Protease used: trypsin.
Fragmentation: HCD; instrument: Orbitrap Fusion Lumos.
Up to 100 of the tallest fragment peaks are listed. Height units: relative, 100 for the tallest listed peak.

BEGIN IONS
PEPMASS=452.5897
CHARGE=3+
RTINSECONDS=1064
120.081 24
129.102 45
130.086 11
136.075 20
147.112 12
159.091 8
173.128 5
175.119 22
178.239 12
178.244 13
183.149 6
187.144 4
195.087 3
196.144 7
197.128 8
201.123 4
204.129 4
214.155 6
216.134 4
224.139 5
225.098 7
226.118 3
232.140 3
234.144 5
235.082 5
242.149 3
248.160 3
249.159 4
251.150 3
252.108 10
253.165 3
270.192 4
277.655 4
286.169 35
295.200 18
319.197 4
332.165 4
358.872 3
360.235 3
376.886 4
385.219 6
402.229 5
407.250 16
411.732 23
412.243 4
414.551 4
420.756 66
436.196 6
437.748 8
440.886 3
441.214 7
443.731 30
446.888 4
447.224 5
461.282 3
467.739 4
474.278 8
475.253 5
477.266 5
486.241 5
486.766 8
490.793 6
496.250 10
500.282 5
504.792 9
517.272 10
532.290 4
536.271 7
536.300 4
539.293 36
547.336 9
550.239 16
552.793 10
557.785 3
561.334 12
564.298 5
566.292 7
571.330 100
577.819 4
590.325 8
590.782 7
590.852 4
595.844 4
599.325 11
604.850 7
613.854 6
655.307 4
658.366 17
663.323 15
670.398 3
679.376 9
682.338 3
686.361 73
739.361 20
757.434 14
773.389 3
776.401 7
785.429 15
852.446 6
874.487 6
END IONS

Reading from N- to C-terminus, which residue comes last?
That is arginine (R).

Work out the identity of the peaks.
- 175.119: y1 +R
- 232.140: y2 +G
- 360.235: y3 +K
- 474.278: y4 +N
- 571.330: y5 +P
- 286.169: y5^2+
- 670.398: y6 +V
- 874.487: y8 +GF
- 437.748: y8^2+
- 385.219: b3 +RVE
- 539.293: b5 +PG
- 686.361: b6 +F
- 785.429: b7 +V
- 277.655: y5-NH3^2+
- 120.081: b2-NH3^2+
- 658.366: a6
- 757.434: a7

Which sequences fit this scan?
RVEPGFVPNKGR - almost certain, 99%

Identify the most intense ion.
m/z 571.330, ion y5, the last 5 residues (PNKGR), charge 1+.

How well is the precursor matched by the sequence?
From the calculated m/z, 452.5896, an error of +0.2 ppm follows.